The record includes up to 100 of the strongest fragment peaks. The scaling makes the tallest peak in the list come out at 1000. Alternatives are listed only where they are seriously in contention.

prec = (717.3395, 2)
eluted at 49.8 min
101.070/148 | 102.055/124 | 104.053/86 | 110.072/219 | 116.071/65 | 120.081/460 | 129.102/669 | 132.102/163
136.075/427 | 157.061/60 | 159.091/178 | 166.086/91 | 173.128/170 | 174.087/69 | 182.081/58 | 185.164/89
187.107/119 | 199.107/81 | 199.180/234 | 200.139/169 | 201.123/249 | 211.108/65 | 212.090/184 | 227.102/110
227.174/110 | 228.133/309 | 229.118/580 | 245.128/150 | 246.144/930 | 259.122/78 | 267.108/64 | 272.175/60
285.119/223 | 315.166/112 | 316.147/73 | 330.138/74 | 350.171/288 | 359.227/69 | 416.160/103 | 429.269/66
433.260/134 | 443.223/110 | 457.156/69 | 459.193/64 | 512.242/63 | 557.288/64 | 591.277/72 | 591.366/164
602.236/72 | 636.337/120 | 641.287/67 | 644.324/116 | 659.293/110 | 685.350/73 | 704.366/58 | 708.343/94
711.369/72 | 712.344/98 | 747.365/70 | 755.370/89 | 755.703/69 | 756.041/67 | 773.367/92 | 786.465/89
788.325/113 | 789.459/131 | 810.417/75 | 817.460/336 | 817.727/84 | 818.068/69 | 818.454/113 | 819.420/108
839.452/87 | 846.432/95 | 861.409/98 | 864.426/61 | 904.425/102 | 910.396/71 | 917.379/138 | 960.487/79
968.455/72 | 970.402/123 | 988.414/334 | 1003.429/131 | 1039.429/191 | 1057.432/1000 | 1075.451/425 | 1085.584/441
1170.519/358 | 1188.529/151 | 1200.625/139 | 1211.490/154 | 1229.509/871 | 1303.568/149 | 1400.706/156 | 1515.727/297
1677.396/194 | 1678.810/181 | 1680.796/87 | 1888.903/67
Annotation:
y1 +L	132.102
y2 +N	246.144
y3 +I	359.227
y8	904.425
b2 +LS	201.123
b4 +GG	315.166
b5 +Q	443.223
b7 +SE	659.293
b9 +EE	917.379
b10 +A	988.414
b11 +S	1075.451
b12 +I	1188.529
y2-H2O	228.133
y2-NH3	229.118
y13-NH3	1303.568
b6-H2O	512.242
b7-H2O	641.287
b10-H2O	970.402
b11-H2O	1057.432
b12-H2O	1170.519
a2	173.128
precursor-H2O++	708.343
internal-SGGQ	330.138
Imm-Q	101.070
Imm-E	102.055
Best hit: LSGGQSEEEASINL
Match probability: 0.90
Other contenders: LSGGQSEEEASLNL, 0.10
Leucine and isoleucine cannot be told apart here.
Elemental formula: C58H96N16O26; Precursor error: -2.6 ppm; Intensity explained: 36%; Backbone bonds with an ion: 10 of 13

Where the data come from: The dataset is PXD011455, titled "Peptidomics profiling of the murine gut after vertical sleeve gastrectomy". Organism: Mus musculus. A protease was not used on the sample before the peptides were measured. MS used: Q Exactive.